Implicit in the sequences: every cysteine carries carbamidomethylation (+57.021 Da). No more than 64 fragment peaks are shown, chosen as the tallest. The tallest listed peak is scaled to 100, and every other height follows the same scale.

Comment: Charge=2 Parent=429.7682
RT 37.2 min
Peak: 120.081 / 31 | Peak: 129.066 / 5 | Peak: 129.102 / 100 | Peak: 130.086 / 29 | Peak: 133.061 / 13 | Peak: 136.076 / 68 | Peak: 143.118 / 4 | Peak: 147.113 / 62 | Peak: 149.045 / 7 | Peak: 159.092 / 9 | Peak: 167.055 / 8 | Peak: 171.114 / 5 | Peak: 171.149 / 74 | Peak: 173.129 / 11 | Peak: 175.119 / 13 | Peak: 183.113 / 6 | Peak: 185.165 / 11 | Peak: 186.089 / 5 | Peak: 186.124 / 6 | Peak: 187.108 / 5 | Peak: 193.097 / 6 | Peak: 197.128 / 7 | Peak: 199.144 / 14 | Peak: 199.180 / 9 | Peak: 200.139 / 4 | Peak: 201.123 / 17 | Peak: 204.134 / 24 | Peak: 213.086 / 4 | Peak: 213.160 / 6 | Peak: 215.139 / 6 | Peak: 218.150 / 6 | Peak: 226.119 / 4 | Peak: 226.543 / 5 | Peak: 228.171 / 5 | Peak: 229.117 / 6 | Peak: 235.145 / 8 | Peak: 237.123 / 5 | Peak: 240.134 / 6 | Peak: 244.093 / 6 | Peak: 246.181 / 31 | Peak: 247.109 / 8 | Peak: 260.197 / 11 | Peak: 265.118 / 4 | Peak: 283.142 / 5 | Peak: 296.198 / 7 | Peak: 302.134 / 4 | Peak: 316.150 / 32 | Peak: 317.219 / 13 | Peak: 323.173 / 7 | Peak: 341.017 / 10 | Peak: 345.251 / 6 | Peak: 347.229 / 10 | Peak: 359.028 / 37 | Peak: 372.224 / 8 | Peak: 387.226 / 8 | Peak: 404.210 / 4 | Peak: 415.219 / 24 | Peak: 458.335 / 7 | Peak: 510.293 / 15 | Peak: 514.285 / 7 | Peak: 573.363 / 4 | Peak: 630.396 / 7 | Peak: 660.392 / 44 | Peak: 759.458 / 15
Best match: VVSDLVVK (confidence 99%)
Modifications: none
Formula: C39H71N9O12
Monoisotopic mass: 857.5222 Da
Precursor error: -0.4 ppm
Bond coverage: 7 of 7
Species: Fervidobacterium pennivorans
Fragment annotation:
147.113 → y1
246.181 → y2
345.251 → y3
458.335 → y4
573.363 → y5
660.392 → y6
759.458 → y7
199.144 → b2
514.285 → b5
129.102 → y1-H2O
130.086 → y1-NH3
228.171 → y2-H2O
171.149 → a2
302.134 → internal VSD
316.150 → internal SDL
415.219 → internal VSDL

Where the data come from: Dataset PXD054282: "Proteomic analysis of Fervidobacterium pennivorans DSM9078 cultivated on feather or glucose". The sample analysed here came from Fervidobacterium pennivorans DSM 9078. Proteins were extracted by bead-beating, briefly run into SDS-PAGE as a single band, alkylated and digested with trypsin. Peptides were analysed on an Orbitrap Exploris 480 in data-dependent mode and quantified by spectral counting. The proteins were cleaved with trypsin. The instrument was Orbitrap Exploris 480.